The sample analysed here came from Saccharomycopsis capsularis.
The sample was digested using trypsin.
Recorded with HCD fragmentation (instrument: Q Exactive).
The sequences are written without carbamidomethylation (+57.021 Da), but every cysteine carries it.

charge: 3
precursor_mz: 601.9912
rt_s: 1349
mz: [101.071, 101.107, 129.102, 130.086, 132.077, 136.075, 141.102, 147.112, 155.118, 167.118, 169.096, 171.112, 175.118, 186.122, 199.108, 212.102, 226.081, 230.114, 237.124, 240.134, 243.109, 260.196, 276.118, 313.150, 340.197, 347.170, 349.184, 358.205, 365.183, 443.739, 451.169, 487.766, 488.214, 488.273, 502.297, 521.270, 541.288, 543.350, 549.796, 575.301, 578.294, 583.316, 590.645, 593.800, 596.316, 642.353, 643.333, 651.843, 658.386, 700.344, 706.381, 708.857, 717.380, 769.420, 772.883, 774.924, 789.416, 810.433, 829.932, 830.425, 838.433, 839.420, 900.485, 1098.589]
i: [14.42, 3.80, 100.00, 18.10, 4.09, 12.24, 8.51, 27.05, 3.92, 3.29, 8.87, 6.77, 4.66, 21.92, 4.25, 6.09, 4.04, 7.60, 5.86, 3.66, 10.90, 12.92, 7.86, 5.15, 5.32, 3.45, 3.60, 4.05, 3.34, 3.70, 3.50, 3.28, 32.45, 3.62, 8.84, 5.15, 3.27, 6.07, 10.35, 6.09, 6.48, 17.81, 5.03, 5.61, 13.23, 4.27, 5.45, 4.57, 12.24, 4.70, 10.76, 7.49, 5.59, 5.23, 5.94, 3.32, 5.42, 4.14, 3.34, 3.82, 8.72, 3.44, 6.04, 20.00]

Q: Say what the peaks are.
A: 129.102 is y1-H2O | 147.112 is y1 | 186.122 is b2 | 1098.589 is y10 | 130.086 is y1-NH3 | 101.071 is Imm-Q | 596.316 is parent-NH3³⁺ | 260.196 is y2 | 136.075 is Imm-Y | 658.386 is y6 | 243.109 is internal-NQ | 706.381 is b7 | 549.796 is y10²⁺ | 169.096 is b2-NH3 | 502.297 is y4 | 838.433 is y16²⁺ | 230.114 is internal-GAT | 708.857 is b14²⁺ | 171.112 is internal-PT-CO | 578.294 is b6 | 212.102 is internal-GAT-H2O | 900.485 is y8 | 772.883 is b15²⁺ | 593.800 is b12-NH3²⁺ | 643.333 is b13-NH3²⁺ | 340.197 is b4-H2O | 769.420 is y7-NH3 | 313.150 is internal-PTN | 521.270 is b5 | 700.344 is b14-NH3²⁺ | 651.843 is b13²⁺ | 642.353 is y12²⁺ | 199.108 is internal-PT | 358.205 is b4 | 101.107 is a1 | 443.739 is b9-H2O²⁺ | 240.134 is b3-NH3 | 349.184 is internal-YGK | 829.932 is y16-NH3²⁺ | 541.288 is y10-NH3²⁺

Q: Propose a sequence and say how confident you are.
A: KGATYGKPTNQGVNQLK (0.99)

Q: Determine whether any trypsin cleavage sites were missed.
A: n = 1; after K1.

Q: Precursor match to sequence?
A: Calculated m/z: 601.9952; error: -6.7 ppm.

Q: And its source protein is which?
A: Ribosomal protein L15 (DASC09_018760, A0AAV5QIP2, Saccharomycopsis crataegensis), residues 77 to 93.

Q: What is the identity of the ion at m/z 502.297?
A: You are looking at y4 at m/z 502.297, which corresponds to the last 4 residues (NQLK), charge 1+.